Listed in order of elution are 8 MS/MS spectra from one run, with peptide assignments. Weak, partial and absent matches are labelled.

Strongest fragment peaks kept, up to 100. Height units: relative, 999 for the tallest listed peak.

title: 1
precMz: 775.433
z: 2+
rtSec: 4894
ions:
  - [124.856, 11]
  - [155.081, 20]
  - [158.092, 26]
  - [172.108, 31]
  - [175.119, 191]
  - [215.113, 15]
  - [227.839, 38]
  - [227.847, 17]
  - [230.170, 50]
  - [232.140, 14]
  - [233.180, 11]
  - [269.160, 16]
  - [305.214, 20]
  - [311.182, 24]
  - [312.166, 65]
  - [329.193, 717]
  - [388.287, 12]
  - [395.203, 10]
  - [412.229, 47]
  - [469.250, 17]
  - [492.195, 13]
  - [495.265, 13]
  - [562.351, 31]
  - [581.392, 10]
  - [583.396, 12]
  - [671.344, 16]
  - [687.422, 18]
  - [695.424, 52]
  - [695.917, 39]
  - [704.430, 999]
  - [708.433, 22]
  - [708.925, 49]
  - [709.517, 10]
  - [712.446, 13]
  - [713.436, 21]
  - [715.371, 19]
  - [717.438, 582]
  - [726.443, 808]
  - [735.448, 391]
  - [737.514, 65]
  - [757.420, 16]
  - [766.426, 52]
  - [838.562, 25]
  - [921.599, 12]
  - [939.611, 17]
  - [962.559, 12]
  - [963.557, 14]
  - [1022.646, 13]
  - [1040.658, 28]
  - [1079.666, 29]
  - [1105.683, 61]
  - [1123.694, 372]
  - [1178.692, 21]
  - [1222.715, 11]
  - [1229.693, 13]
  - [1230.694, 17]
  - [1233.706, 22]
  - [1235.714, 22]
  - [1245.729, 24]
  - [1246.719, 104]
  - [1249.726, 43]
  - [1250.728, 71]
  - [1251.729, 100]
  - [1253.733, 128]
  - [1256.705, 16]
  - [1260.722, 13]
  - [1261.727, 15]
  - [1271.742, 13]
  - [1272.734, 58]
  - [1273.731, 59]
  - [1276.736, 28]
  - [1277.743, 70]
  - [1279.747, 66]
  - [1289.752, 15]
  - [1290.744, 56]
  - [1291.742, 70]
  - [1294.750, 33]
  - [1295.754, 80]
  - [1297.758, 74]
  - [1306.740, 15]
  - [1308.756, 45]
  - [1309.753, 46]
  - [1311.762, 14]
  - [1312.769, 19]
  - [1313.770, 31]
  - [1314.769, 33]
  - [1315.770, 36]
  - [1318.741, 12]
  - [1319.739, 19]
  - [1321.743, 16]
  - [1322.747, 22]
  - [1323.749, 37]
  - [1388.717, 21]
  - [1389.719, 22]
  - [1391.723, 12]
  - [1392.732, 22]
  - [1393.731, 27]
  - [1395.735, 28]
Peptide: [TMTpro]-K[TMTpro]TTTT[Phospho]PGR (confidence 99%)
Explained intensity: 37% | Observed mass: 1548.851 Da
Interpreted peaks:
| m/z | ion |
|---|---|
| 158.09 | y1-NH3 |
| 175.12 | y1 |
| 215.11 | y2-NH3 |
| 232.14 | y2 |
| 305.21 | whole tag |
| 311.18 | y3-H2O |
| 312.17 | y3-NH3 |
| 329.19 | y3 |
| 412.23 | y4-H3PO4 |
| 492.20 | y4-H2O |
| 562.35 | b5-H3PO4 2+ |
| 709.52 | a1 |
| 715.37 | y7-H3PO4 |
| 726.44 | precursor-H3PO4 2+ |
| 737.51 | b1 |
| 766.43 | precursor-H2O 2+ |
| 838.56 | b2 |
| 921.60 | b3-H2O |
| 939.61 | b3 |
| 1022.65 | b4-H2O |
| 1040.66 | b4 |
| 1123.69 | b5-H3PO4 |

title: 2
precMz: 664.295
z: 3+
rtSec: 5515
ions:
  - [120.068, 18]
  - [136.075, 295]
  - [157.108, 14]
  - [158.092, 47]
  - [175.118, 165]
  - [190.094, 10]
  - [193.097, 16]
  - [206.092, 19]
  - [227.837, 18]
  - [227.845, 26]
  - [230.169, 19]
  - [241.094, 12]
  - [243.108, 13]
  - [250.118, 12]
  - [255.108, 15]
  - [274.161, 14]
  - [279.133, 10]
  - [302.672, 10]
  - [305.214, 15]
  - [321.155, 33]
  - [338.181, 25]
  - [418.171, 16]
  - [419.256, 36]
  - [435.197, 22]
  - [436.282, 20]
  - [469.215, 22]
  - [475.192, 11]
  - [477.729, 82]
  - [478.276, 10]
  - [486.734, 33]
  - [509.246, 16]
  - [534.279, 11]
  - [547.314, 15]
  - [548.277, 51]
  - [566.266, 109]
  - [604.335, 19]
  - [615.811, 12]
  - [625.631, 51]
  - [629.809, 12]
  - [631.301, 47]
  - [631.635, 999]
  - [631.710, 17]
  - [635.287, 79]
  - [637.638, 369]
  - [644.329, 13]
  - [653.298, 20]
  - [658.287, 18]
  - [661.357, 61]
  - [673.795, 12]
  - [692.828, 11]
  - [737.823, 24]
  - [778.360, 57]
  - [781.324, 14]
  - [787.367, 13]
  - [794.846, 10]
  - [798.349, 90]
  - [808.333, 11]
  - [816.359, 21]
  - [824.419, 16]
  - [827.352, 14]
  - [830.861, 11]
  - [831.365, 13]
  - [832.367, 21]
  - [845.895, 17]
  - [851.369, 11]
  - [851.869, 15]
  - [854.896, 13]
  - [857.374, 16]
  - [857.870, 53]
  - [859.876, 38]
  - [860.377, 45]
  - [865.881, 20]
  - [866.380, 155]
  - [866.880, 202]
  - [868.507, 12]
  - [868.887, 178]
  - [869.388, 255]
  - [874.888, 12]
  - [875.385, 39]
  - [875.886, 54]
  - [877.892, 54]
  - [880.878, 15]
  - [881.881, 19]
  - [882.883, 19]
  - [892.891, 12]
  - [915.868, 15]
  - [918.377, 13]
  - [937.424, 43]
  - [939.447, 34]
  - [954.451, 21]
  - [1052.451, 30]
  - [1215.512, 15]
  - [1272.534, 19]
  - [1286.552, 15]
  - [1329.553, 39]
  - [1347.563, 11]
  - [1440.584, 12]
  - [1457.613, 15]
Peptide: [TMTpro]-NQGGYDRYS[Phospho]GGNYR (confidence 99%)
Explained intensity: 50% | Observed mass: 1989.863 Da
Interpreted peaks:
| m/z | ion |
|---|---|
| 136.08 | imm(Y) |
| 157.11 | y1-H2O |
| 158.09 | y1-NH3 |
| 175.12 | y1 |
| 243.11 | internal-QGG |
| 305.21 | whole tag |
| 321.16 | y2-NH3 |
| 338.18 | y2 |
| 419.26 | b1 |
| 435.20 | y3-NH3 |
| 477.73 | y8-H3PO4 2+ |
| 509.25 | y4 |
| 547.31 | b2 |
| 548.28 | b7 2+ |
| 566.27 | y5 |
| 604.34 | b3 |
| 629.81 | b8 2+ |
| 631.64 | precursor-H3PO4 3+ |
| 635.29 | y6-H3PO4 |
| 644.33 | b4-NH3 |
| 658.29 | precursor-H2O 3+ |
| 661.36 | b4 |
| 673.80 | y12-H3PO4 2+ |
| 692.83 | b10-H3PO4 2+ |
| 737.82 | y13-H3PO4 2+ |
| 778.36 | b12-H3PO4 2+ |
| 798.35 | y7-H3PO4 |
| 824.42 | b5 |
| 827.35 | b12 2+ |
| 939.45 | b6 |
| 954.45 | y8-H3PO4 |

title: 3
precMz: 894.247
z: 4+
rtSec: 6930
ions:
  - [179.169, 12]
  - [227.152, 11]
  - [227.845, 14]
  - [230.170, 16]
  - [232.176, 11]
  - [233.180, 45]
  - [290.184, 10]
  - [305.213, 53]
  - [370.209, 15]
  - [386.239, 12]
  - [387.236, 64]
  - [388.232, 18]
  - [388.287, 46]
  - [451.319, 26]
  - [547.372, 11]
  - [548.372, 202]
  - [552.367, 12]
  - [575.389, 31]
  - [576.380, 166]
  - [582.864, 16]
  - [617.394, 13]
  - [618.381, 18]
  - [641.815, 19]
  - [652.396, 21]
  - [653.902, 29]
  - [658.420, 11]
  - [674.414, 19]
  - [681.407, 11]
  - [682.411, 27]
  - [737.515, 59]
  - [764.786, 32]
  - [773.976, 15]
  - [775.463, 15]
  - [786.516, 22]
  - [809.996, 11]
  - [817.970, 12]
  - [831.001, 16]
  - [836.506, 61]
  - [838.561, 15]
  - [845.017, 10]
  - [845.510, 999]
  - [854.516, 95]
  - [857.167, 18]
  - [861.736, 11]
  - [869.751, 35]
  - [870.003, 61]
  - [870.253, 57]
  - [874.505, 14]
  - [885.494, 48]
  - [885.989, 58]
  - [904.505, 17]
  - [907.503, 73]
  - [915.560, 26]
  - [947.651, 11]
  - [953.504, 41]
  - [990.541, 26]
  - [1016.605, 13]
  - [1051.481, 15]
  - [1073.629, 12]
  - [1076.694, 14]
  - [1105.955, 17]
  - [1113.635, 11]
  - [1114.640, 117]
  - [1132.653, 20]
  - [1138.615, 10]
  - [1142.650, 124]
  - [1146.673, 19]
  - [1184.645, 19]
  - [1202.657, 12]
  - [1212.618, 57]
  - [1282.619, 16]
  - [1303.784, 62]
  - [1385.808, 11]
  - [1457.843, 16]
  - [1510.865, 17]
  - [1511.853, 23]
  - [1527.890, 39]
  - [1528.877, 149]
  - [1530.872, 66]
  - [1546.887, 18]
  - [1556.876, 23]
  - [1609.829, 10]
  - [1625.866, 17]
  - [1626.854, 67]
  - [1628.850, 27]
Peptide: [TMTpro]-TK[TMTpro]PTQAAGPSSPQK[TMTpro]PPT[Phospho]PEETK[TMTpro] (confidence 90%)
Explained intensity: 17% | Observed mass: 3572.959 Da
Interpreted peaks:
| m/z | ion |
|---|---|
| 305.21 | whole tag |
| 451.32 | y1 |
| 552.37 | y2 |
| 582.86 | b5 2+ |
| 618.38 | b6 2+ |
| 641.82 | y8 2+ |
| 653.90 | b7 2+ |
| 681.41 | y3 |
| 682.41 | b8 2+ |
| 764.79 | b14 3+ |
| 817.97 | b11 2+ |
| 838.56 | b2 |
| 869.75 | precursor-H3PO4 4+ |
| 870.00 | precursor-H3PO4 4+ iso1 |
| 870.25 | precursor-H3PO4 4+ iso2 |
| 907.50 | y5 |
| 990.54 | y6-H3PO4 |
| 1146.67 | b14 2+ |
| 1184.65 | y8-H3PO4 |
| 1282.62 | y8 |
| 1530.87 | b10-NH3 |

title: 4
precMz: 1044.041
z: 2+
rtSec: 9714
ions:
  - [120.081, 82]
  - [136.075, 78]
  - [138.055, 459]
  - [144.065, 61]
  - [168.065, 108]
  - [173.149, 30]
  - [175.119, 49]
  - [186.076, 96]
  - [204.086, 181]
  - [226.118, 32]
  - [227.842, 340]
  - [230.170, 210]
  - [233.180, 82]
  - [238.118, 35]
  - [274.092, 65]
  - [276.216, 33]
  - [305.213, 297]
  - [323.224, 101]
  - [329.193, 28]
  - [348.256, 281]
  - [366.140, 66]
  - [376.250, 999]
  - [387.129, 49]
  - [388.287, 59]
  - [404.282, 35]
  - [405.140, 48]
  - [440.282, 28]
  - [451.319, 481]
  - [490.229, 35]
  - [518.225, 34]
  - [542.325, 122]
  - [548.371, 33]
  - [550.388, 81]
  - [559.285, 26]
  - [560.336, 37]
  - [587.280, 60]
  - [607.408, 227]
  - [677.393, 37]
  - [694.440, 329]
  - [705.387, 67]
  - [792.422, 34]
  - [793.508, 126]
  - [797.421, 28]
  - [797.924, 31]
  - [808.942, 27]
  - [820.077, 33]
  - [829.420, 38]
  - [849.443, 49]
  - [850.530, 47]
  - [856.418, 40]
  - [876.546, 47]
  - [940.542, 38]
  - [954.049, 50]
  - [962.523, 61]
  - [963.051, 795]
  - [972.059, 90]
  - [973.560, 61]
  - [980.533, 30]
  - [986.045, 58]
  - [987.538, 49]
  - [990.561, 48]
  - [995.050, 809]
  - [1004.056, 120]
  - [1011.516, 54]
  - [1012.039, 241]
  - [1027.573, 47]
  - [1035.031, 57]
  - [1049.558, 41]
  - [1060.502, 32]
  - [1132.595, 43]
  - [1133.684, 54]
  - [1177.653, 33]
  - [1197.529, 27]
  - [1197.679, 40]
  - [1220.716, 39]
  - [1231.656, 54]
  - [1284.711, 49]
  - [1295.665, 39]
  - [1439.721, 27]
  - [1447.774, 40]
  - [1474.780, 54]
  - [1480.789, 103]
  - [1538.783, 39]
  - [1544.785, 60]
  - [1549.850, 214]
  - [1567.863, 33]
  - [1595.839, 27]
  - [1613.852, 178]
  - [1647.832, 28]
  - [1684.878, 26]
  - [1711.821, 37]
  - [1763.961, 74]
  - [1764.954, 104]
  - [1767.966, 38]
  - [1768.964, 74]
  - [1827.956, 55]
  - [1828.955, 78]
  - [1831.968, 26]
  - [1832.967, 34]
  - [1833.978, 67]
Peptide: [TMTpro]-APS[Phospho]YSGLSM[Oxidation]VSGVK[TMTpro] (confidence 98%)
Explained intensity: 49% | Observed mass: 2086.067 Da
Interpreted peaks:
| m/z | ion |
|---|---|
| 136.08 | imm(Y) |
| 305.21 | whole tag |
| 348.26 | a1 |
| 376.25 | b1 |
| 451.32 | y1 |
| 542.33 | b3-H3PO4 |
| 550.39 | y2 |
| 607.41 | y3 |
| 694.44 | y4 |
| 705.39 | b4-H3PO4 |
| 792.42 | b5-H3PO4 |
| 793.51 | y5 |
| 849.44 | b6-H3PO4 |
| 856.42 | y13 2+ |
| 876.55 | y6-CH4SO |
| 940.54 | y6 |
| 962.52 | b7-H3PO4 |
| 995.05 | precursor-H3PO4 2+ |
| 1012.04 | precursor-CH4SO 2+ |
| 1027.57 | y7 |
| 1035.03 | precursor-H2O 2+ |
| 1049.56 | b8-H3PO4 |
| 1060.50 | b7 |
| 1133.68 | y9-CH4SO |
| 1197.68 | y9 |
| 1220.72 | y10-CH4SO |
| 1284.71 | y10 |
| 1295.67 | b10-H3PO4 |
| 1439.72 | b12-H3PO4 |
| 1447.77 | y11 |
| 1538.78 | b13-H3PO4 |
| 1613.85 | y13-H3PO4 |
| 1647.83 | y13-CH4SO |
| 1711.82 | y13 |

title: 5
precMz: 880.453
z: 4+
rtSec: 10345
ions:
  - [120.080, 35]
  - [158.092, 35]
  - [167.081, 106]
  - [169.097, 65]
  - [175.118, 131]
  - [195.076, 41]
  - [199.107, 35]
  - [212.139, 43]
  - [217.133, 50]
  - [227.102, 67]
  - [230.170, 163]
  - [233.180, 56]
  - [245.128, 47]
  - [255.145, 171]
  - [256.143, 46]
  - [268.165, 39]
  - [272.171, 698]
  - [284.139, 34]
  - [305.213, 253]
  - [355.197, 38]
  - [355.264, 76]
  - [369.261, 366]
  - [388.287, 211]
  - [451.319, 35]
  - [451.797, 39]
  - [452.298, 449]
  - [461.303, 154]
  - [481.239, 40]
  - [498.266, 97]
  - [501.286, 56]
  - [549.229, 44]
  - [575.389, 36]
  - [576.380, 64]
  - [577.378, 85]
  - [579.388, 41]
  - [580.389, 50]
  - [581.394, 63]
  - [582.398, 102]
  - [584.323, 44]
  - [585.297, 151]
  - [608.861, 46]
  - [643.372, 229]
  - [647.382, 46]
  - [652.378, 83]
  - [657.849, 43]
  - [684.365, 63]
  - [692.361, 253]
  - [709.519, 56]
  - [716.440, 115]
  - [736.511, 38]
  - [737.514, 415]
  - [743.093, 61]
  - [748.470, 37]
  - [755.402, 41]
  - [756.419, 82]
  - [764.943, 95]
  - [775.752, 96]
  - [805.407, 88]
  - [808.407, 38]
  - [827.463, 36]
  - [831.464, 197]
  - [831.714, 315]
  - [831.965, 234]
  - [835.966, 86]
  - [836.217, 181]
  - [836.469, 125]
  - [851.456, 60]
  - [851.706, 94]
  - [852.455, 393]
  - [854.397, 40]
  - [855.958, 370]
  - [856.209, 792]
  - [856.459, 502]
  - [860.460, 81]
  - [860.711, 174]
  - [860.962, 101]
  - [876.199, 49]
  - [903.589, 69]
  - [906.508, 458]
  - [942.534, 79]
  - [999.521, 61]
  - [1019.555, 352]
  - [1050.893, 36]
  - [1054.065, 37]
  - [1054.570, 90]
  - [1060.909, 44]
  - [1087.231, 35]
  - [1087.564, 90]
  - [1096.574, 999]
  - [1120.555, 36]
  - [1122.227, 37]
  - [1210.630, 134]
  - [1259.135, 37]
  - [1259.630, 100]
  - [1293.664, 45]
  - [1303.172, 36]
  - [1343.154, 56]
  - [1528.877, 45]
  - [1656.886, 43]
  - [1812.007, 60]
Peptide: [TMTpro]-K[TMTpro]PS[Phospho]PSES[Phospho]PEPWK[TMTpro]PFPAVSPEPR (confidence 98%)
Explained intensity: 67% | Observed mass: 3517.783 Da
Interpreted peaks:
| m/z | ion |
|---|---|
| 120.08 | imm(F) |
| 158.09 | y1-NH3 |
| 169.10 | internal-PA |
| 175.12 | y1 |
| 199.11 | internal-PE-CO |
| 217.13 | internal-PF-CO |
| 227.10 | internal-PE |
| 245.13 | internal-PF |
| 255.15 | y2-NH3 |
| 256.14 | internal-PW-CO |
| 268.17 | internal-PAV |
| 272.17 | y2 |
| 284.14 | internal-PW |
| 305.21 | whole tag |
| 355.20 | internal-PAVS |
| 369.26 | b1 2+ |
| 452.30 | b3-H3PO4 2+ |
| 481.24 | y4-NH3 |
| 498.27 | y4 |
| 501.29 | b3 2+ |
| 584.32 | b5-H2O 2+ |
| 585.30 | y5 |
| 608.86 | b6-H3PO4 2+ |
| 657.85 | b6 2+ |
| 684.37 | y6 |
| 692.36 | b7-H3PO4 2+ |
| 709.52 | a1 |
| 716.44 | internal-PWK[TMTpro] |
| 737.51 | b1 |
| 755.40 | y7 |
| 764.94 | y11 2+ |
| 805.41 | b9-H3PO4 2+ |
| 808.41 | b12 3+ |
| 852.46 | y8 |
| 854.40 | b9 2+ |
| 855.96 | precursor-H3PO4 4+ |
| 856.21 | precursor-H3PO4 4+ iso1 |
| 856.46 | precursor-H3PO4 4+ iso2 |
| 876.20 | precursor-NH3 4+ |
| 903.59 | b3-H3PO4 |
| 906.51 | y13 2+ |
| 942.53 | internal-PEPWK[TMTpro] |
| 999.52 | y9 |
| 1019.56 | y15 2+ |
| 1054.07 | y16-H3PO4 2+ |
| 1054.57 | y16-H3PO4 2+ iso1 |
| 1096.57 | y10 |
| 1210.63 | y19-H3PO4 2+ |
| 1528.88 | y11 |
| 1812.01 | y13 |

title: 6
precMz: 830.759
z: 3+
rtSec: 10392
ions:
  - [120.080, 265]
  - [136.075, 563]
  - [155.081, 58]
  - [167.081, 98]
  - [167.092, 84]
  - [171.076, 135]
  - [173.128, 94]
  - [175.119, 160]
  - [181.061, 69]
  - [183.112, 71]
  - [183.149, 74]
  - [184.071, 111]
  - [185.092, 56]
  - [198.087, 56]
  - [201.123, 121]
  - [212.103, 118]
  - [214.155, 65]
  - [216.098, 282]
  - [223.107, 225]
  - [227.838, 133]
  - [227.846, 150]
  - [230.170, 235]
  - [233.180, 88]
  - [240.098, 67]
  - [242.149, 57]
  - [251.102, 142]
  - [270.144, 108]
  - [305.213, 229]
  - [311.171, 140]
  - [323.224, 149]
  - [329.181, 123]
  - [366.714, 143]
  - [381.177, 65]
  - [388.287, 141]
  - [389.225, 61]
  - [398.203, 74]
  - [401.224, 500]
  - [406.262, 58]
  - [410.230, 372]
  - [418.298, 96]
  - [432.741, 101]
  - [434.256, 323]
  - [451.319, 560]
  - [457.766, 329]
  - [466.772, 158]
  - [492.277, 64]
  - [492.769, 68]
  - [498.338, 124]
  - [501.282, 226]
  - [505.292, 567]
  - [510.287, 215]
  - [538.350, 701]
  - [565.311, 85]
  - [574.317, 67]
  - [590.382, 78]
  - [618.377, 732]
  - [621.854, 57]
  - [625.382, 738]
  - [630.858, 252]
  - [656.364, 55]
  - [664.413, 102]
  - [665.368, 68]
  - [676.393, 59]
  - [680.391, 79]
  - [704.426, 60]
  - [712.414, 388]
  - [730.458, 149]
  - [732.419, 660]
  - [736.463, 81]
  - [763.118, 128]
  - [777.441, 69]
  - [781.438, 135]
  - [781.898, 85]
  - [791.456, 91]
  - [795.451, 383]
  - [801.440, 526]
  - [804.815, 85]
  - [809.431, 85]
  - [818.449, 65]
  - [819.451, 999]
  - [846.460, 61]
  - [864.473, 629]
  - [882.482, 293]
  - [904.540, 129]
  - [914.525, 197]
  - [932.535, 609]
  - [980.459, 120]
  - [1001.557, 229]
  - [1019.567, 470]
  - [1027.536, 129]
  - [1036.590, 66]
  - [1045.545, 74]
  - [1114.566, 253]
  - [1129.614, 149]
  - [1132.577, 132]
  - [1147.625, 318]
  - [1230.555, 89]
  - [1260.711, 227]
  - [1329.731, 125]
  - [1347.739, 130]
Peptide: [TMTpro]-EALNSLSQLSYST[Phospho]SSSK[TMTpro] (confidence 80%); [TMTpro]-EALNSLSQLSYS[Phospho]TSSSK[TMTpro] (confidence 10%); [TMTpro]-EALNSLSQLSYSTS[Phospho]SSK[TMTpro] (confidence 5%)
The peaks do not settle the modification site.
Observed mass: 2489.255 Da
Interpreted peaks (best match):
| m/z | ion |
|---|---|
| 136.08 | imm(Y) |
| 173.13 | internal-SL-CO |
| 183.11 | internal-SL-H2O |
| 198.09 | internal-SQ-H2O |
| 201.12 | internal-SL |
| 214.16 | internal-QL-CO |
| 216.10 | internal-SQ |
| 223.11 | internal-SY-CO |
| 242.15 | internal-QL |
| 251.10 | internal-SY |
| 305.21 | whole tag |
| 311.17 | internal-LSQ-H2O |
| 329.18 | internal-LSQ |
| 406.26 | a1 |
| 434.26 | b1 |
| 451.32 | y1 |
| 505.29 | b2 |
| 538.35 | y2 |
| 590.38 | a3 |
| 618.38 | b3 |
| 625.38 | y3 |
| 704.43 | a4 |
| 712.41 | y4 |
| 732.42 | b4 |
| 791.46 | a5 |
| 795.45 | y5-H3PO4 |
| 801.44 | b5-H2O |
| 819.45 | b5 |
| 882.48 | y6-H3PO4 |
| 904.54 | a6 |
| 914.53 | b6-H2O |
| 932.54 | b6 |
| 980.46 | y6 |
| 1001.56 | b7-H2O |
| 1019.57 | b7 |
| 1045.55 | y7-H3PO4 |
| 1129.61 | b8-H2O |
| 1132.58 | y8-H3PO4 |
| 1147.63 | b8 |
| 1230.56 | y8 |
| 1260.71 | b9 |
| 1329.73 | b10-H2O |
| 1347.74 | b10 |

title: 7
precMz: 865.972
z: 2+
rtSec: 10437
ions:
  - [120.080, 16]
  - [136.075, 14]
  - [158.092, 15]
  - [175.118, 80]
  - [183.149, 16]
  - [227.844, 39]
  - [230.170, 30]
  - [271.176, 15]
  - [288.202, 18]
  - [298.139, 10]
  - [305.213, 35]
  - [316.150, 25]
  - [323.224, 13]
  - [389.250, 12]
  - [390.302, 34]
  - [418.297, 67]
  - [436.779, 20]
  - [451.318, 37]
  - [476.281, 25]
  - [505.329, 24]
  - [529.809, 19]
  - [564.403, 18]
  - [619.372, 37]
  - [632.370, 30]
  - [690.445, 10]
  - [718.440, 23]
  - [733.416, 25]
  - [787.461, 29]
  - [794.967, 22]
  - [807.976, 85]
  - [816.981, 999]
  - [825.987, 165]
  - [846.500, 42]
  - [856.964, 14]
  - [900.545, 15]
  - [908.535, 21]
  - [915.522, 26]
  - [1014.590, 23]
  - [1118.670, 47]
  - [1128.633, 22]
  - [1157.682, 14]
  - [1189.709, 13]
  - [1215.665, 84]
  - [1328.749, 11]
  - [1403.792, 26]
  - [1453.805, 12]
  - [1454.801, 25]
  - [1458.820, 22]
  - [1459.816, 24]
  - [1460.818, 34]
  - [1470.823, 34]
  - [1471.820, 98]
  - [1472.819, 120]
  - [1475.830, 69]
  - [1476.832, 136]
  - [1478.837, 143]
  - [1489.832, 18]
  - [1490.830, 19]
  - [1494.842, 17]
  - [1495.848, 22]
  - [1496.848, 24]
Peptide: [TMTpro]-LSNVS[Phospho]LTGVSTIR (confidence 99%)
Explained intensity: 54% | Observed mass: 1729.929 Da
Interpreted peaks:
| m/z | ion |
|---|---|
| 158.09 | y1-NH3 |
| 175.12 | y1 |
| 271.18 | y2-NH3 |
| 288.20 | y2 |
| 305.21 | whole tag |
| 389.25 | y3 |
| 390.30 | a1 |
| 418.30 | b1 |
| 476.28 | y4 |
| 505.33 | b2 |
| 619.37 | b3 |
| 632.37 | y6 |
| 690.45 | a4 |
| 718.44 | b4 |
| 733.42 | y7 |
| 787.46 | b5-H3PO4 |
| 816.98 | precursor-H3PO4 2+ |
| 846.50 | y8 |
| 856.96 | precursor-H2O 2+ |
| 900.55 | b6-H3PO4 |
| 915.52 | y9-H3PO4 |
| 1014.59 | y10-H3PO4 |
| 1128.63 | y11-H3PO4 |
| 1157.68 | b9-H3PO4 |
| 1215.67 | y12-H3PO4 |

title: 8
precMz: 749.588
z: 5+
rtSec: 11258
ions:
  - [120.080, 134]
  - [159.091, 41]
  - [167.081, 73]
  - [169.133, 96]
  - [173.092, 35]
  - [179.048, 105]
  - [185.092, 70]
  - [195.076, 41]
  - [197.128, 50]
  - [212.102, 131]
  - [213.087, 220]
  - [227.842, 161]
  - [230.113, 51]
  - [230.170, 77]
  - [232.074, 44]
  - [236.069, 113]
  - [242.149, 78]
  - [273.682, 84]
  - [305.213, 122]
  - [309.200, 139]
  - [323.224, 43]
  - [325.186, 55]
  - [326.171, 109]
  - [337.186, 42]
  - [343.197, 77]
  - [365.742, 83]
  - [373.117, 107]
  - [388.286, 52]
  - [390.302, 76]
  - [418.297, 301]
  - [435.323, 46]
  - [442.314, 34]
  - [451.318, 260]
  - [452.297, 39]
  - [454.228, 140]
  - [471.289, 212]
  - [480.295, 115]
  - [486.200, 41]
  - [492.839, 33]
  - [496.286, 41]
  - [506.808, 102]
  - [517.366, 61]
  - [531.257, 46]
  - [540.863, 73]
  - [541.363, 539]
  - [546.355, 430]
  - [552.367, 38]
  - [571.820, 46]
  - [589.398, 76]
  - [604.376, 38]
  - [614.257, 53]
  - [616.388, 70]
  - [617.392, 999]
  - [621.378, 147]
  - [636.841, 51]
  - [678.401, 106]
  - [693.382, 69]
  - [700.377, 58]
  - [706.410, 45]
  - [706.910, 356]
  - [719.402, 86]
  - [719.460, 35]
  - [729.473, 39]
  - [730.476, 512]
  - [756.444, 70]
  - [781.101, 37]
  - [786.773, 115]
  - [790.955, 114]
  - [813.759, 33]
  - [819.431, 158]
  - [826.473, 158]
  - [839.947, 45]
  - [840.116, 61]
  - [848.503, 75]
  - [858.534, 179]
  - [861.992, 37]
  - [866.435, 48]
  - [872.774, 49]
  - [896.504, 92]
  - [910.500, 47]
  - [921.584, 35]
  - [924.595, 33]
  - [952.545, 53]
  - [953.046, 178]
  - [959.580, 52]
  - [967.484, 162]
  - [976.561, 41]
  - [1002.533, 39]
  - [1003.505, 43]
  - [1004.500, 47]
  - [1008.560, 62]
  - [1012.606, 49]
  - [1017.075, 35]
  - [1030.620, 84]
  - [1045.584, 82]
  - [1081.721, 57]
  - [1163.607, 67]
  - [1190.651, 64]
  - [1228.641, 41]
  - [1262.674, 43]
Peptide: [TMTpro]-IQALQTAC[Carbamidomethyl]PDLQLS[Phospho]AAS[Phospho]VGNC[Carbamidomethyl]PTK[TMTpro]K[TMTpro] (confidence 99%)
Explained intensity: 58% | Observed mass: 3742.904 Da
Interpreted peaks:
| m/z | ion |
|---|---|
| 173.09 | internal-TA |
| 185.09 | internal-PD-CO |
| 212.10 | internal-QT-H2O |
| 213.09 | internal-PD |
| 230.11 | internal-QT |
| 232.07 | internal-AC[Carbamidomethyl] |
| 242.15 | internal-LQ |
| 305.21 | whole tag |
| 325.19 | internal-LQT-H2O |
| 326.17 | internal-PDL |
| 343.20 | internal-LQT |
| 373.12 | internal-C[Carbamidomethyl]PD |
| 390.30 | a1 |
| 418.30 | b1 |
| 442.31 | y2 2+ |
| 451.32 | y1 |
| 454.23 | internal-PDLQ |
| 486.20 | internal-C[Carbamidomethyl]PDL |
| 492.84 | y3 2+ |
| 541.36 | y4 2+ |
| 546.36 | b2 |
| 589.40 | a3 |
| 617.39 | b3 |
| 621.38 | y5 2+ |
| 678.40 | y6 2+ |
| 706.91 | y7 2+ |
| 730.48 | b4 |
| 756.44 | y8 2+ |
| 790.96 | y9-H3PO4 2+ |
| 826.47 | y10-H3PO4 2+ |
| 839.95 | y9 2+ |
| 858.53 | b5 |
| 861.99 | y11-H3PO4 2+ |
| 959.58 | b6 |
| 1012.61 | b7-H2O |
| 1030.62 | b7 |
| 1081.72 | y4 |
| 1190.65 | b8 |
| 1228.64 | y17-H3PO4 2+ |

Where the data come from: The sample was taken from Homo sapiens. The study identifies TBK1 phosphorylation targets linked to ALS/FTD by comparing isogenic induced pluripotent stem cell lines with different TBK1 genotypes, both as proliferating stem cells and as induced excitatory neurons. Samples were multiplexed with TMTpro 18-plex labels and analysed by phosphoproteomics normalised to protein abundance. Cell pellets lysed in guanidine HCl, reduced, alkylated, LysC/trypsin digested, TMTpro 18-plex labelled and pooled; TiO2 phosphopeptide enrichment with flow-through kept; high-pH reversed-phase fractionation; Orbitrap LC-MS/MS with HCD MS2. The sample: method: TMTpro 18-plex, Orbitrap HCD MS2. Peptides were produced with trypsin as the protease. Fragmentation technique: HCD.